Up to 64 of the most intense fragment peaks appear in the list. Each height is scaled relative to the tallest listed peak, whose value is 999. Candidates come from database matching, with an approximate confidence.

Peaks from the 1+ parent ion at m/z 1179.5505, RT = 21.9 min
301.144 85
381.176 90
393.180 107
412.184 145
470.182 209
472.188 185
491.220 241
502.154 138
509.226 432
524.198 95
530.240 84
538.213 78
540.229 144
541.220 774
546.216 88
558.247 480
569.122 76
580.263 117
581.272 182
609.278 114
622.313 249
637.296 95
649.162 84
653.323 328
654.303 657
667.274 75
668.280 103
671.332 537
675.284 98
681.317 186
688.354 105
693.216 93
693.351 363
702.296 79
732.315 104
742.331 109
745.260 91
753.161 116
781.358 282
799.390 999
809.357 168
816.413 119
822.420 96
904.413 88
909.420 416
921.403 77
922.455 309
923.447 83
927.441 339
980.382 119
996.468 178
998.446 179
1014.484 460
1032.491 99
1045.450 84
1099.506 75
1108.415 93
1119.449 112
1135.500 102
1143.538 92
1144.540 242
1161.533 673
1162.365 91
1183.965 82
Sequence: QETQALQQSF (99%)
Mods: none
Molecular formula: C50H78N14O19
Explained intensity: 60%
Protein match: Plectin (PLEC, Q15149)
Protein positions: 2623-2632
Precursor neutral mass: 1178.543 Da
Matched peaks: 799.390 (b7), 541.220 (b5-NH3), 1161.533 (precursor-H2O), 654.303 (b6-NH3), 671.332 (b6), 558.247 (b5), 1014.484 (b9), 509.226 (y4), 909.420 (b8-H2O), 693.351 (y6), 927.441 (b8), 653.323 (b6-H2O), 922.455 (y8), 622.313 (y5), 491.220 (y4-H2O), 996.468 (b9-H2O), 540.229 (b5-H2O), 381.176 (y3), 301.144 (internal-TQA), 923.447 (y8+i)

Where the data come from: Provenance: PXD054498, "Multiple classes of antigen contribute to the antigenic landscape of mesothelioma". Material from Homo sapiens was analysed. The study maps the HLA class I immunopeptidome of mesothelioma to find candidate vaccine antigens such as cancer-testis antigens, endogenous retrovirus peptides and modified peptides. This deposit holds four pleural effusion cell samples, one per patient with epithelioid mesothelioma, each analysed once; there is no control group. Take into account that no protease digestion was applied to these peptides. Instrument | Bruker Daltonics timsTOF series.